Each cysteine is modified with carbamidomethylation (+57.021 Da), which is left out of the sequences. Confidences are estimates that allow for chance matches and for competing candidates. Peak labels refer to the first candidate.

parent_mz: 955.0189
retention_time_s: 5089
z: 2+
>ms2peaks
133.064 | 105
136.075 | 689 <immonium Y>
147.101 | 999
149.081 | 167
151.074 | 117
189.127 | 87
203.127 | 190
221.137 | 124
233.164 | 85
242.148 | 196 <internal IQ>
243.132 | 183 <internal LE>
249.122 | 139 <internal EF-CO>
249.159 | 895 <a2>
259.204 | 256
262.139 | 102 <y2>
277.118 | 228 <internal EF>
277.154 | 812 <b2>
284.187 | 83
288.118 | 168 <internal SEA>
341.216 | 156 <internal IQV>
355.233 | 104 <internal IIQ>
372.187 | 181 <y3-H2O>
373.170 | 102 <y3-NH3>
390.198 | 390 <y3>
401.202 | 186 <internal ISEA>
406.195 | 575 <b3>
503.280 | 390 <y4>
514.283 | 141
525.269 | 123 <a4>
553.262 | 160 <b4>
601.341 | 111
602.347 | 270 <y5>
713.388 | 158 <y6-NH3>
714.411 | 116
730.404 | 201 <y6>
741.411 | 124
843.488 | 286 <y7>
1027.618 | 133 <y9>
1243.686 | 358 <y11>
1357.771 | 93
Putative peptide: YLEFISEAIIQVLQS[+27.9949]K
Posterior probability: 90%
Modified residues: formylation on S15 | Molecular formula: C89H141N19O27 | Mass error: -0.6 ppm | Explained intensity: 72% | Cleavages seen: 11 of 15

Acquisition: The specimen is from Sus scrofa domesticus. The study asks whether oxygen availability controls OXPHOS enzyme assembly and activity in subsarcolemmal and interfibrillar cardiac mitochondria. Piglets were ventilated under normobaric (control) or hyperbaric hyperoxic (HBO) conditions for 240 min. This dataset is a full tissue proteome of heart tissue, split into a Triton-insoluble myofilament pellet and a soluble supernatant, used to check for general tissue remodeling. Sample details: material: heart tissue (left ventricle); treatment: control (normobaric ventilation); extract: Triton X-100 soluble supernatant. Enzyme used for proteolysis: trypsin. Mass spectrometer: Q Exactive. Fragmentation method: HCD.